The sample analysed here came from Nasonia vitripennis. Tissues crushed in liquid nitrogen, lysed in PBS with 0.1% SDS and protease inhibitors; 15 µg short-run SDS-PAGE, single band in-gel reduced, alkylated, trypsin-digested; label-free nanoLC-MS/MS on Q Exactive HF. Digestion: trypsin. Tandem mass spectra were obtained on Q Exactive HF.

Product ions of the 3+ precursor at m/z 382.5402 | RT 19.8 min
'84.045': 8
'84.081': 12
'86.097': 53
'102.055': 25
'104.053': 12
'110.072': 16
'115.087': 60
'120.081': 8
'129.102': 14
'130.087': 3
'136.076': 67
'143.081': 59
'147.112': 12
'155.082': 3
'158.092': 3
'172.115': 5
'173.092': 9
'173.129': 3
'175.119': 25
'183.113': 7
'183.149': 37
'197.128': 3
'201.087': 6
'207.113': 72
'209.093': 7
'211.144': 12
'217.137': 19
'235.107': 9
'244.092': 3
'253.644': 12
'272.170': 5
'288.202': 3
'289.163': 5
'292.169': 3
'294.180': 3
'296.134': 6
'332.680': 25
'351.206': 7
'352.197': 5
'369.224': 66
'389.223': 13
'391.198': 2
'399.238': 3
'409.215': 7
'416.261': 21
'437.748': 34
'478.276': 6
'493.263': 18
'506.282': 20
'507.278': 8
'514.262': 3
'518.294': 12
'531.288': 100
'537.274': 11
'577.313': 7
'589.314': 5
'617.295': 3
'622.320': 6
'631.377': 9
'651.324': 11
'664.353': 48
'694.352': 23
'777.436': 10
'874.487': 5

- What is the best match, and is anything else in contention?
  AAEPISAHPPR
Confidence: very strong

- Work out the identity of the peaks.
  y1 = 175.12, y2 = 272.17, y3 = 369.22, y4 = 506.28, y4²⁺ = 253.64, y5 = 577.31, y5²⁺ = 289.16, y6 = 664.35, y6²⁺ = 332.68, y7 = 777.44, y7²⁺ = 389.22, y8 = 874.49, y8²⁺ = 437.75, y8³⁺ = 292.17, b2 = 143.08, y1-NH3 = 158.09, y3-NH3 = 352.20, y9-H2O²⁺ = 493.26, b7-H2O = 622.32, a2 = 115.09, internal-AE-CO = 173.09, internal-PI-CO = 183.15, internal-AE = 201.09, internal-PI = 211.14, internal-SAH = 296.13, E-H2O immonium = 84.05, L/I immonium = 86.10, E immonium = 102.06, H immonium = 110.07